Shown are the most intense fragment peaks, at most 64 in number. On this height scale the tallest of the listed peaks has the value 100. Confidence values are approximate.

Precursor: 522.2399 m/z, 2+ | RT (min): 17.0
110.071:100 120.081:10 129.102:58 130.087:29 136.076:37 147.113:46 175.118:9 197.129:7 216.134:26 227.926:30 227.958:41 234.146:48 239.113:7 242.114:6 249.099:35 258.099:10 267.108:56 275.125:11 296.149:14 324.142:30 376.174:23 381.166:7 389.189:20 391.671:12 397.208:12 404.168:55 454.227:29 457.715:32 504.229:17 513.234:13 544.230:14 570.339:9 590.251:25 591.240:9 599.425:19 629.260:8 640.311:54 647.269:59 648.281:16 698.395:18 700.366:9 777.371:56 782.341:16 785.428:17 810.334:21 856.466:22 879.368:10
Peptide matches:
* (ac)-SHHWGYSK, near certain
Modifications: acetylation on the N-terminus; Elemental formula: C48H62N14O13; Explained intensity: 77%; Measured neutral mass: 1042.465 Da; Order taken from the database: none
Fragment assignments:
  110.071 H immonium
  129.102 y(1)-H2O
  130.087 y(1)-NH3
  136.076 Y immonium
  147.113 y(1)
  216.134 y(2)-H2O
  234.146 y(2)
  239.113 a(2)
  249.099 b(2)-H2O
  267.108 b(2)
  275.125 internal HH
  324.142 b(5)++
  376.174 a(3)
  381.166 internal HWG
  389.189 y(6)++
  397.208 y(3)
  404.168 b(3)
  454.227 y(4)
  457.715 y(7)++
  513.234 p-H2O++
  544.230 internal HWGY
  590.251 b(4)
  629.260 b(5)-H2O
  640.311 y(5)
  647.269 b(5)
  777.371 y(6)
  782.341 a(6)
  810.334 b(6)

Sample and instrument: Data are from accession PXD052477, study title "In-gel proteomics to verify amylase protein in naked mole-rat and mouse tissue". The study's record names Mus musculus and Heterocephalus glaber. enzyme=trypsin. Recorded with HCD fragmentation (instrument: Orbitrap Exploris 480).